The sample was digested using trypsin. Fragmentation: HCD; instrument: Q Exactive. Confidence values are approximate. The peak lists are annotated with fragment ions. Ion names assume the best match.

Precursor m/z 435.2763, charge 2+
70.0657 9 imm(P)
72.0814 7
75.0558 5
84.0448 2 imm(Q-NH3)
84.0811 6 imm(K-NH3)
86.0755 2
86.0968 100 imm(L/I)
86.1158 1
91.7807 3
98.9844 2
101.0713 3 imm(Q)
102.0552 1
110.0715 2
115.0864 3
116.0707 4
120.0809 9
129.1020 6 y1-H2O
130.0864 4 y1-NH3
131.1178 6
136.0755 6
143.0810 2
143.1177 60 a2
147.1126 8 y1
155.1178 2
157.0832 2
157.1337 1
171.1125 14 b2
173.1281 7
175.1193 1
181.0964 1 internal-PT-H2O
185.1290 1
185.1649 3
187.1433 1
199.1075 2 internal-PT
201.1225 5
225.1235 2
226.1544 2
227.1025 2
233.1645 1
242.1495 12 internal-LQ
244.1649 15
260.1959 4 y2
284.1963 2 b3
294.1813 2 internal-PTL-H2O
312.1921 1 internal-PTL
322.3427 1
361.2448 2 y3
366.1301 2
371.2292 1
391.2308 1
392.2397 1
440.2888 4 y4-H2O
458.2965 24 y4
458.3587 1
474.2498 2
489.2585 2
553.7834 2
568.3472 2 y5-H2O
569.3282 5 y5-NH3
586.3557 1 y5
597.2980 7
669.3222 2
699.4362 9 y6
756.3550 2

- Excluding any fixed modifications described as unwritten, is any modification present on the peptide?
  No modifications to list.

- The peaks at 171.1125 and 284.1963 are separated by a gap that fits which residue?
  Spacing 113.0838 -> leucine or isoleucine (L/I), residue mass 113.0841.

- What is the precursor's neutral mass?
  The neutral mass is 868.538 Da, from (m/z − 1.00728) × 2.

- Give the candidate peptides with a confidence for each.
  {"GILQPTLK": "99%"}

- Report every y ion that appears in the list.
  y1, y2, y3, y4, y5 and y6.